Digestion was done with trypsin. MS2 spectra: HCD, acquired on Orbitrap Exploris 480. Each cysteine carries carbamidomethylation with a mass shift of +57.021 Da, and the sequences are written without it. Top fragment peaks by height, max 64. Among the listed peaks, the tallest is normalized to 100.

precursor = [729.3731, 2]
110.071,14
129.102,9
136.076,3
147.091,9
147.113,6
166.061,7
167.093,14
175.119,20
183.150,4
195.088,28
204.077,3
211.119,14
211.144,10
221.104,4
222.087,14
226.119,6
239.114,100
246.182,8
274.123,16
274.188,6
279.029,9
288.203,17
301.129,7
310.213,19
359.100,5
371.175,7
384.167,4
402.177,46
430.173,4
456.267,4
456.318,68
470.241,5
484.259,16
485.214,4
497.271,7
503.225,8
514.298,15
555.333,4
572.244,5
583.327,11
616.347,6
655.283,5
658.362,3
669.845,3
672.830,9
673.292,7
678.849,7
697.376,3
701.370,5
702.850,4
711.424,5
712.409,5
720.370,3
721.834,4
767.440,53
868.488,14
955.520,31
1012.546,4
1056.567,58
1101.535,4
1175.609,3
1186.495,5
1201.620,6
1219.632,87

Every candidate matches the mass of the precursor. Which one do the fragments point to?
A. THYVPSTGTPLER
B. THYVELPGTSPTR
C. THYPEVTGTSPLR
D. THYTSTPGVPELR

THYTSTPGVPELR, candidate D. Matched b and y fragment ions: 7 for A, 6 for B, 7 for C and 12 for D.

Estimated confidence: 99%
Explained peaks: Imm-H at 110.071; Imm-Y at 136.076; y1+ at 175.119; a2+ at 211.119; b2-H2O+ at 221.104; b2+ at 239.114; y2+ at 288.203; internal HY at 301.129; b3-H2O+ at 384.167; b3+ at 402.177; b4-H2O+ at 485.214; y4-NH3+ at 497.271; b4+ at 503.225; y4+ at 514.298; b5-H2O+ at 572.244; y12-H2O++ at 669.845; b6-H2O+ at 673.292; y12++ at 678.849; p-H2O++ at 720.370; y7+ at 767.440; y8+ at 868.488; y9+ at 955.520; y10+ at 1056.567; y11-H2O+ at 1201.620; y11+ at 1219.632